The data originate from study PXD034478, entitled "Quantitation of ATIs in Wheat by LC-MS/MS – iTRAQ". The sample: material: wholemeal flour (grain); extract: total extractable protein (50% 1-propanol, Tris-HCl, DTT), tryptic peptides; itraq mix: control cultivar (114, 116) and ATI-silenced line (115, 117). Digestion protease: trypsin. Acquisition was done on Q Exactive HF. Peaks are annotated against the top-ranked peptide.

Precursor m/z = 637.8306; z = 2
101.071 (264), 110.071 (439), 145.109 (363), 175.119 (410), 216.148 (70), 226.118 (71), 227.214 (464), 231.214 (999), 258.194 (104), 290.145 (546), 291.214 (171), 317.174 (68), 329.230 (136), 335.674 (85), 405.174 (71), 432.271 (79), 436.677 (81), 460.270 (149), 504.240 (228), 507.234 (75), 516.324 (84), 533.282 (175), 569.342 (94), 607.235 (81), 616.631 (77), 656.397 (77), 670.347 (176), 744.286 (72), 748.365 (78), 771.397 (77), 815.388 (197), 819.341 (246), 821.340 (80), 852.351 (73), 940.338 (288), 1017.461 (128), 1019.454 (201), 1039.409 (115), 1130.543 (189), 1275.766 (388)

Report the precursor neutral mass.
1273.647 Da [(m/z − 1.00728) × 2].

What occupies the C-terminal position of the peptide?
R, arginine.

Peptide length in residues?
10 amino acid residues.

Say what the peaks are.
175.12 is y(1) +R, 290.15 is y(2) +D, 405.17 is y(3) +N[Deamidated], 504.24 is y(4) +V, 815.39 is y(7) +PVD, 1017.46 is y(9) +AM, 258.19 is b(1) +[iTRAQ4plex]-I, 329.23 is b(2) +A, 460.27 is b(3) +M, 656.40 is b(5) +PV, 432.27 is a(3), 145.11 is tag ion

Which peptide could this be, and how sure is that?
[iTRAQ4plex]-IAMPVDVN[Deamidated]DR 99%

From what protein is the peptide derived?
T-complex protein 1 subunit gamma (TRITD_7Av1G185820, A0A9R0ZI29, Triticum turgidum), residues 140 to 149 (other genes whose proteins hold it: 1).

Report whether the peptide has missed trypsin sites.
No missed cleavages.